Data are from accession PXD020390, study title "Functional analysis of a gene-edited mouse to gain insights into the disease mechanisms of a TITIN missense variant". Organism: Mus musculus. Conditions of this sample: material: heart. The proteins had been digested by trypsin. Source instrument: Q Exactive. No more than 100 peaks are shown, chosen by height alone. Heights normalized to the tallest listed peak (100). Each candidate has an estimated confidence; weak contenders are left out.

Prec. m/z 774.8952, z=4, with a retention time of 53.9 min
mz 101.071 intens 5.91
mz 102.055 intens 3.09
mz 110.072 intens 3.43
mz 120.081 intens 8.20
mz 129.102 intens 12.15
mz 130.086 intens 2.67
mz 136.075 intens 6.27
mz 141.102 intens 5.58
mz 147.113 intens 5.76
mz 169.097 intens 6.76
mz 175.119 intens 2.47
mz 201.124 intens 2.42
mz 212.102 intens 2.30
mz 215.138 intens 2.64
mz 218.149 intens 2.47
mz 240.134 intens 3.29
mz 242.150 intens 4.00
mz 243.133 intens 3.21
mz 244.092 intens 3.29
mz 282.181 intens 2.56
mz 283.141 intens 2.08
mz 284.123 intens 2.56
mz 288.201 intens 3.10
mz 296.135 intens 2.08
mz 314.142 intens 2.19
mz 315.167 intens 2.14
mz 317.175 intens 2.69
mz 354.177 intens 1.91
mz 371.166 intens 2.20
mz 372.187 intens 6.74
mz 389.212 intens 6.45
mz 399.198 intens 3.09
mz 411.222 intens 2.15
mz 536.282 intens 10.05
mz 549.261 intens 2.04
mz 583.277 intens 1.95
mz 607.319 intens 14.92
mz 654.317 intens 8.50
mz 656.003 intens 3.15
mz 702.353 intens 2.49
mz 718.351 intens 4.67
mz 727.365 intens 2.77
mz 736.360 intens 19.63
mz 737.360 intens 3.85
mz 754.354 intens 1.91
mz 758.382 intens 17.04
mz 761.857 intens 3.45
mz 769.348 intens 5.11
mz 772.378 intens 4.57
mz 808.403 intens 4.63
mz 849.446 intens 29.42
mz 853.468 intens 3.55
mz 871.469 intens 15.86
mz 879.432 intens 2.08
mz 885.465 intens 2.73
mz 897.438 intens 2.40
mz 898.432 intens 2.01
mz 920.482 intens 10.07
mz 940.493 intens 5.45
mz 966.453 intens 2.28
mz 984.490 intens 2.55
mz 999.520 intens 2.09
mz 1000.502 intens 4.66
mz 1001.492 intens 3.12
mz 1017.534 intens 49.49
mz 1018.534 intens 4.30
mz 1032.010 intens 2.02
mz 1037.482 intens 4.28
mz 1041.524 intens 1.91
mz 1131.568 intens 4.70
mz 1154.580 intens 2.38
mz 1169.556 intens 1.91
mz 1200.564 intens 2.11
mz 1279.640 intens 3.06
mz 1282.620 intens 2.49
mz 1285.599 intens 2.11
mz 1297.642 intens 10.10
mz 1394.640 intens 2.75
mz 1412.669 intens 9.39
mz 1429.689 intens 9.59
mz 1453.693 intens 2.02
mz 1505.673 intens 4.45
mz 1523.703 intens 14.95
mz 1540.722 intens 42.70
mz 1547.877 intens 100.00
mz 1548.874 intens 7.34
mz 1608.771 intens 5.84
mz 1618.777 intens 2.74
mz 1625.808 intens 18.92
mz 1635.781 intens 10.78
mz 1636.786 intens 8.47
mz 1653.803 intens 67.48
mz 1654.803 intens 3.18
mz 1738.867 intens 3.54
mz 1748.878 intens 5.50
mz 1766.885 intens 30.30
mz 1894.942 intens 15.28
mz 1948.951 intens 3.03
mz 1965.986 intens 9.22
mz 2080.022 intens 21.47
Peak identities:
- 147.113: y1 +K
- 218.149: y2 +A
- 389.212: y4 +GN
- 536.282: y5 +F
- 607.319: y6 +A
- 736.360: y7 +E
- 849.446: y8 +L
- 920.482: y9 +A
- 1017.534: y10 +P
- 1131.568: y11 +N
- 372.187: b3 +KEN
- 583.277: b5 +PN
- 654.317: b6 +A
- 769.348: b7 +N(deam)
- 897.438: b8 +K
- 1297.642: b12
- 1412.669: b13 +D
- 1540.722: b14 +Q
- 1653.803: b15 +I
- 1766.885: b16 +I
- 1894.942: b17 +Q
- 1965.986: b18 +A
- 656.003: b18³⁺
- 2080.022: b19 +N
- 129.102: y1-H2O
- 130.086: y1-NH3
- 201.124: y2-NH3
- 315.167: y3-NH3
- 718.351: y7-H2O
- 999.520: y10-H2O
- 1000.502: y10-NH3
- 240.134: b2-H2O
- 354.177: b3-H2O
- 283.141: b5-H2O²⁺
- 879.432: b8-H2O
- 1394.640: b13-H2O
- 1523.703: b14-NH3
- 761.857: b14-H2O²⁺
- 1635.781: b15-H2O
- 1748.878: b16-H2O
- 1948.951: b18-NH3
- 1032.010: b19-NH3²⁺
- 1625.808: a15
- 141.102: int. PA-CO
- 169.097: int. PA
- 212.102: int. NP
- 215.138: int. TL
- 242.150: int. QI
- 243.133: int. LE
- 244.092: int. EN
- 282.181: int. PAL
- 411.222: int. PALE
- 101.071: imm. Q
- 102.055: imm. E
- 120.081: imm. F
- 737.360: y7 isotope
- 1018.534: y10 isotope
- 1636.786: b15-H2O isotope
- 1654.803: b15 isotope
Best match: KENPNAN(deam)KGTLEDQIIQANPALEAFGNAK
Confidence: confident, 98%
Mods: deamidation on N7
Molecular formula: C133H214N38O47
Calculated mass: 3095.5524 Da
Error: -0.2 ppm
Explained intensity: 68%
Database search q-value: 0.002
Protein's organism: Mus musculus
Precursor neutral mass: 3095.552 Da